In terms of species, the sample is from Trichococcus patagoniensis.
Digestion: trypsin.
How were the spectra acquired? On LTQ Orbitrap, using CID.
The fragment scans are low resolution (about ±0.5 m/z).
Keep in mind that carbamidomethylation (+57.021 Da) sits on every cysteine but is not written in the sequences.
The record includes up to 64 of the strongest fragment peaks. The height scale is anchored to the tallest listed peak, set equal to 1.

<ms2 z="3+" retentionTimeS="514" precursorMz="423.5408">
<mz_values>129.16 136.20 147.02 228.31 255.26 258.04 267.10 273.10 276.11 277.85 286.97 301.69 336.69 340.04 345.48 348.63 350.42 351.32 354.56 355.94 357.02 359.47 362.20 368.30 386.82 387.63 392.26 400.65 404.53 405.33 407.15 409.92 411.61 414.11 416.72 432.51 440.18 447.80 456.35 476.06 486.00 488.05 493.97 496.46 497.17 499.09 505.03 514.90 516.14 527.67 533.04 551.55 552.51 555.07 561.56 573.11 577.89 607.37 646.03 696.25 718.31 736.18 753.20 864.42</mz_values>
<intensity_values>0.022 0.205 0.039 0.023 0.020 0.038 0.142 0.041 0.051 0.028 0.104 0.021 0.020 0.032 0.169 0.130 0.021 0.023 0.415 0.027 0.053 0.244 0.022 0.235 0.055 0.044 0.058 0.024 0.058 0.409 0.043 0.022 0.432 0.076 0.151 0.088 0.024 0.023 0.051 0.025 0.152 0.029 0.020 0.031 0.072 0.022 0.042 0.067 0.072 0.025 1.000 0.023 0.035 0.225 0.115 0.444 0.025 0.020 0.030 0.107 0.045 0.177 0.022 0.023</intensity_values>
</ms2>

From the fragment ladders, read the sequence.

Precursor m/z 423.5408 at 3+ works out to 1267.601 Da neutral mass.

The y series goes from the C-terminus, and its starting value is water plus a proton (19.018):
y1 147.02: +128.00 = K/Q
y2 276.11: +129.09 = E
y3 405.33: +129.22 = E
y4 533.04: +127.71 = K/Q
y5 696.25: +163.21 = Y
Spacing between the final y ion and MH+: 572.36 = unidentified residues

b series (read from the N-terminus; start 1.007, a proton):
b ion 357.02: +356.01 = unidentified residues
b ion 486.00: +128.98 = E
b ion 573.11: +87.11 = S
b ion 736.18: +163.07 = Y

Reading, N- to C-terminus: <356.01>ESY(K/Q)EE(K/Q) (unresolved stretches are given as masses).

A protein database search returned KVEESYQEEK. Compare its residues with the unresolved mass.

356.01 = KVE (calculated 356.206)
Its calculated mass is 1267.593 Da, and the precursor gives 1267.601.

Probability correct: 99%
Peaks accounted for:
* 136.20 = Y immonium
* 147.02 = y1
* 267.10 = y4 2+
* 276.11 = y2
* 286.97 = b5 2+
* 348.63 = y5 2+
* 357.02 = b3
* 359.47 = b6-H2O 2+
* 368.30 = b6 2+
* 392.26 = y6 2+
* 405.33 = y3
* 432.51 = b7 2+
* 486.00 = b4
* 497.17 = b8 2+
* 533.04 = y4
* 555.07 = b5-H2O
* 561.56 = b9 2+ or y9-H2O 2+
* 573.11 = b5
* 696.25 = y5
* 736.18 = b6